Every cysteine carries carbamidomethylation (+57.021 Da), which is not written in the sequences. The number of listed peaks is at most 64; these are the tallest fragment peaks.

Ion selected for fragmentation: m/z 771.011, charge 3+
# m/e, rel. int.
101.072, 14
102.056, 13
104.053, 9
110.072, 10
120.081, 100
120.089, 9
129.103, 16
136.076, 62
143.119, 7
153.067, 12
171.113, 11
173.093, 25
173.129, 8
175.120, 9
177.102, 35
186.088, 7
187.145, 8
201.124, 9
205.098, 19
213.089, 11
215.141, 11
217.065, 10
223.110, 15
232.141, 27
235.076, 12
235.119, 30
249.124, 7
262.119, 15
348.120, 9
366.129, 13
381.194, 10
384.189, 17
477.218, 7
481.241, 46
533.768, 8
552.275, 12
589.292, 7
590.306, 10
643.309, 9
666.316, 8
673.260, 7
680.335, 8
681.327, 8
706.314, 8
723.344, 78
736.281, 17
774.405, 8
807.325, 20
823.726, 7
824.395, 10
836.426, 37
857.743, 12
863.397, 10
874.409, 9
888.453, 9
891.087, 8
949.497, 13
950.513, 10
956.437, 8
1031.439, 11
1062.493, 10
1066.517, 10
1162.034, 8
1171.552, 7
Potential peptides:
  YSDPDSAASSFSM[+15.9949]LLGNAPHLD: high
Modified residues: oxidation on M13
Chemical formula: C99H147N25O37S
Monoisotopic mass: 2310.0110 Da
Cleavages seen: 10 of 21
Precursor neutral mass: 2310.011 Da
Peptide ends: one end was not made by the enzyme
Matched peaks: 384.189 -> y3, 481.241 -> y4, 552.275 -> y5, 666.316 -> y6, 723.344 -> y7, 836.426 -> y8, 949.497 -> y9, 366.129 -> b3, 736.281 -> b7, 807.325 -> b8, 706.314 -> y7-NH3, 348.120 -> b3-H2O, 223.110 -> a2, 143.119 -> internal LG-CO, 171.113 -> internal LG, 186.088 -> internal NA, 213.089 -> internal DP, 217.065 -> internal SM[+15.9949]-H2O, 235.076 -> internal SM[+15.9949], 235.119 -> internal PH, 104.053 -> M immonium, 110.072 -> H immonium, 120.081 -> F immonium, 136.076 -> Y immonium

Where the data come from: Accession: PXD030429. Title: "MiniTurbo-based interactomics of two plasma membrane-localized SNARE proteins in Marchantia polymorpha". The sample originates from Marchantia polymorpha. Proteolysis was carried out with trypsin. Instrument used: Q Exactive. Fragmentation used: HCD.